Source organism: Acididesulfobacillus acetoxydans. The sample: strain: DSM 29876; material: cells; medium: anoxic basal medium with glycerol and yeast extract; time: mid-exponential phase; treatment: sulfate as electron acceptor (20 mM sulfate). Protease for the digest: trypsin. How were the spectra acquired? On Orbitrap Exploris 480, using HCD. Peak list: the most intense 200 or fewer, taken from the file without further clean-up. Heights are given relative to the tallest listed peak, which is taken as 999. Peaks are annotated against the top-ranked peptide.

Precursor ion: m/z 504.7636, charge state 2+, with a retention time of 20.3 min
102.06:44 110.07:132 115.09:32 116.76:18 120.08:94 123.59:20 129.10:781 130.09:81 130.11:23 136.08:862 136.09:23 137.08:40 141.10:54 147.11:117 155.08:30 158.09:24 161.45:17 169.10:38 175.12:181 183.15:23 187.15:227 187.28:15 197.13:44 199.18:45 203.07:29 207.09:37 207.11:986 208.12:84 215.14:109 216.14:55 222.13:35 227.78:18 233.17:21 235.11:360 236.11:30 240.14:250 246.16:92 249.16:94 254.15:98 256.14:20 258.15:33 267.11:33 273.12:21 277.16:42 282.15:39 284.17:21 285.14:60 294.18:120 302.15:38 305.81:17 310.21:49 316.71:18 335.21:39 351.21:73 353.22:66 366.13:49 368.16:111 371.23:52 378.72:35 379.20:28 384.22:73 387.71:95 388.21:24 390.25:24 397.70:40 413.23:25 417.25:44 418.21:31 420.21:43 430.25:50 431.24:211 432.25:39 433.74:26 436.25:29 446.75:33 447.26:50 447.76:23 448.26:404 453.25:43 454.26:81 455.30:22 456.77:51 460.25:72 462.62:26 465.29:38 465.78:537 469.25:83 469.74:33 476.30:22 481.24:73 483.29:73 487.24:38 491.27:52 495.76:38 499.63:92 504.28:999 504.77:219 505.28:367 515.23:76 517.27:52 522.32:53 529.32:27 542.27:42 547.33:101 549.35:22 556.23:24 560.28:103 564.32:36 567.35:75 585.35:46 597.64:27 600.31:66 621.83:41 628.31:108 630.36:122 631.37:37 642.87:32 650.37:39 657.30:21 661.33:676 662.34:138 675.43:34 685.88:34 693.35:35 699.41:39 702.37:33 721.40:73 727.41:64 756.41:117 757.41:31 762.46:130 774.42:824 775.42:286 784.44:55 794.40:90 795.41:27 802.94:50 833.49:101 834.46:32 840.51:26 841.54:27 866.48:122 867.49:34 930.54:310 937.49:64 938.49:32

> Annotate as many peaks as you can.
y_1 = 147.11; y_2 = 294.18; y_3 = 431.24; y_4 = 560.28; y_5 = 661.33; y_6 = 774.42; y_6++ = 387.71; y_7 = 937.49; y_7++ = 469.25; b_2 = 235.11; y_1-H2O = 129.10; y_1-NH3 = 130.09; y_2-NH3 = 277.16; y_3-H2O = 413.23; y_6-H2O = 756.41; y_6-NH3++ = 379.20; y_7-H2O++ = 460.25; a_2 = 207.11; prec-H2O++ = 495.76; internal-LT-CO = 187.15; internal-LT-H2O = 197.13; internal-LT = 215.14; internal-EH = 267.11; internal-HF = 285.14; internal-TEH = 368.16; internal-LTEH = 481.24; internal-TEHF = 515.23; E immonium = 102.06; H immonium = 110.07; F immonium = 120.08; Y immonium = 136.08; y_1-H2O isotope = 130.11; Y immonium isotope = 137.08; a_2 isotope = 208.12; b_2 isotope = 236.11; y_6++ isotope = 388.21; y_3 isotope = 432.25; y_5 isotope = 662.34; y_6 isotope = 775.42; y_7 isotope = 938.49

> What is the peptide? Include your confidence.
AYLTEHFK [0.99]

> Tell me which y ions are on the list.
y1, y2, y3, y4, y5, y6 and y7.